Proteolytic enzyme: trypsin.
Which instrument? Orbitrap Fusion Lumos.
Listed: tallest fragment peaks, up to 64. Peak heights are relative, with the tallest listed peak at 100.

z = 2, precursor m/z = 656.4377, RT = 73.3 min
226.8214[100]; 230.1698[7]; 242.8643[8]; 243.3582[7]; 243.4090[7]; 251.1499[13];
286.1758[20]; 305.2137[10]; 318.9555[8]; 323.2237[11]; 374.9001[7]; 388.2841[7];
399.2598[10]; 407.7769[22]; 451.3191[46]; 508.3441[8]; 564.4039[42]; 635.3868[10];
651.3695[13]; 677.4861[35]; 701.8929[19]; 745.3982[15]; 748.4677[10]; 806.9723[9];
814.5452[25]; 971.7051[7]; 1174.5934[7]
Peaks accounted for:
451.32: y1
564.40: y2
677.49: y3
814.55: y4
407.78: y4++
286.18: b3
399.26: b4
635.39: b6
748.47: b7
251.15: HL internal
305.21: cleaved tag
Top hit: TALLVHLLK(tmtpro) (confident, 99%)
PTMs: a TMTpro tag on K9 | Elemental formula: C56[13C]7H111N13[15N]2O14 | Monoisotopic mass: 1310.8610 Da | Precursor mass error: -0.2 ppm | Bond coverage: 6 of 8 | Residues whose order the peaks leave open: T1-L3